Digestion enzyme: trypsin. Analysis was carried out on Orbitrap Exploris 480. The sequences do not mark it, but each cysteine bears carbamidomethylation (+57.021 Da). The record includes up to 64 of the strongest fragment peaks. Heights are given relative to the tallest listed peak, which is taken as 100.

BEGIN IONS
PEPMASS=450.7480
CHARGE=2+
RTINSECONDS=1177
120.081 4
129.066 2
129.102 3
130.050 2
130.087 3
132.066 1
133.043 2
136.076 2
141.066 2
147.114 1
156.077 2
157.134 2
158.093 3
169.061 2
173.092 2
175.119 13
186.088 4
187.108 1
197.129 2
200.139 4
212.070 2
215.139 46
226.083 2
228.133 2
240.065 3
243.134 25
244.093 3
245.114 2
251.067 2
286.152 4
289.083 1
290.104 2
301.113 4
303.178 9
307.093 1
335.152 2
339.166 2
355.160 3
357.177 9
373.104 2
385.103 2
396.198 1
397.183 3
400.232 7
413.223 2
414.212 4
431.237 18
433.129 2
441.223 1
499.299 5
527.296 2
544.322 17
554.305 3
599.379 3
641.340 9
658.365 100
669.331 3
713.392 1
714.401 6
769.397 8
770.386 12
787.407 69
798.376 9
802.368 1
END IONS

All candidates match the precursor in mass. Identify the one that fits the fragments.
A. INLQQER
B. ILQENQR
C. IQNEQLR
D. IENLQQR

Candidate D: IENLQQR. Matches among the b and y ions: 3 for A, 3 for B, 2 for C and 8 for D.

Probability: 0.99
Assignments:
  158.093 y1-NH3
  175.119 y1
  200.139 int NL-CO
  215.139 a2
  226.083 int EN-H2O
  228.133 int NL
  243.134 b2
  244.093 int EN
  286.152 y2-NH3
  303.178 y2
  339.166 b3-H2O
  357.177 b3
  413.223 y3-H2O
  414.212 y3-NH3
  431.237 y3
  527.296 y4-NH3
  544.322 y4
  641.340 y5-NH3
  658.365 y5
  769.397 y6-H2O
  770.386 y6-NH3
  787.407 y6
Further peaks fit a co-eluting peptide: ANDVVPQR (2+, m/z 449.74): b2 186.088, b3 301.113, y3 400.232, y4 499.299, y6 713.392